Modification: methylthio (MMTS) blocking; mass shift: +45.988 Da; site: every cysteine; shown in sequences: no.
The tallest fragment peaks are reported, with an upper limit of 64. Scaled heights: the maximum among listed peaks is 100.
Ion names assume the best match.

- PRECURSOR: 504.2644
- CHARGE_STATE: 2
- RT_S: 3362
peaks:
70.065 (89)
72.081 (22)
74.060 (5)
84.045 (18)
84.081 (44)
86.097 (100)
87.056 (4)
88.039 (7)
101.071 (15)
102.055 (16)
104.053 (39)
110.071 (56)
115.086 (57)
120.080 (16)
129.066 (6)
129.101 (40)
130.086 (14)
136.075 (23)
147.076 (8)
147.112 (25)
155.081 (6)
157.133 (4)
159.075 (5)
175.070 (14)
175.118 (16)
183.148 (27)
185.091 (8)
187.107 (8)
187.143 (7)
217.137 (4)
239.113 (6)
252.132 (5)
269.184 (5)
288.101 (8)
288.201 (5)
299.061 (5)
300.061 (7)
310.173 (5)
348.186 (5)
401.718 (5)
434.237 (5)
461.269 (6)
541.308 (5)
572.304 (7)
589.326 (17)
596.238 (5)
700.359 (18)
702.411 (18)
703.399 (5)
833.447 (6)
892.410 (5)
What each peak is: {"84.05": "Imm-Q-17", "84.08": "Imm-K-17", "86.10": "Imm-L/I", "87.06": "Imm-N", "101.07": "Imm-Q", "104.05": "Imm-M", "129.10": "y1-18", "130.09": "y1-17", "147.08": "a2", "147.11": "y1", "175.07": "b2", "288.10": "b3-18", "348.19": "y3", "461.27": "y4", "572.30": "y5-17", "589.33": "y5", "702.41": "y6", "833.45": "y7"}
Shortlist: {"SSMIQINSK": "very strong"}
PTMs: none; Error: +2.5 ppm; Bond coverage: 6 of 8; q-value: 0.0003; Protein: Protein CFT1 (CFT1, Q06632); Location: 1020-1028; Organism: Saccharomyces cerevisiae; Order not shown by the fragments: N7-S8

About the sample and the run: The sample comes from Saccharomyces cerevisiae. Sample conditions: material: whole cell lysate, affinity pulldown eluate; medium: YPD; time: mid-exponential phase. Cleaved with trypsin. Note that the instrument was Q Exactive.